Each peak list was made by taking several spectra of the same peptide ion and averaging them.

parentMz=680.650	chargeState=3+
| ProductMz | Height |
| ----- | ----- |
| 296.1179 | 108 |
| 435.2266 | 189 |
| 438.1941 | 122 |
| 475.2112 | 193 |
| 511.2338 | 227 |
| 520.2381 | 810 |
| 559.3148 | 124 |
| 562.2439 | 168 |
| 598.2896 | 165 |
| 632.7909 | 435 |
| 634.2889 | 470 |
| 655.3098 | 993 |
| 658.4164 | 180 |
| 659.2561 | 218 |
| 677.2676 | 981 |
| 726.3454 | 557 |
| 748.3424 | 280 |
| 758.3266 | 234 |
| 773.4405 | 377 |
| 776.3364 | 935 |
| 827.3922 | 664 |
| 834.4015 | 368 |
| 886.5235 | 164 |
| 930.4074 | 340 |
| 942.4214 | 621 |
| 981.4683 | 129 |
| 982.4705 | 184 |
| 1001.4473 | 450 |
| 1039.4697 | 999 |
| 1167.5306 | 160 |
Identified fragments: 435.2266 -> y3, 438.1941 -> internal PGAPD, 475.2112 -> b4, 511.2338 -> y9-H2O^2+, 520.2381 -> y9^2+, 562.2439 -> b5, 598.2896 -> y4, 632.7909 -> y12^2+, 655.3098 -> y5, 659.2561 -> b6-H2O, 677.2676 -> b6, 726.3454 -> y6, 748.3424 -> a7, 758.3266 -> b7-H2O, 776.3364 -> b7, 827.3922 -> y7, 930.4074 -> b9, 942.4214 -> y8, 1001.4473 -> b10, 1039.4697 -> y9, 1167.5306 -> y11
ID: PTEFSDVPGAPDTAGYYPR 99%
Molecular formula: C92H130N22O31
Share of listed intensity explained: 82%
Bond coverage: 13 of 18
Order taken from the database: P1-F4, Y17-R19

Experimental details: Species sampled: Zea mays. The fragments were produced by CID.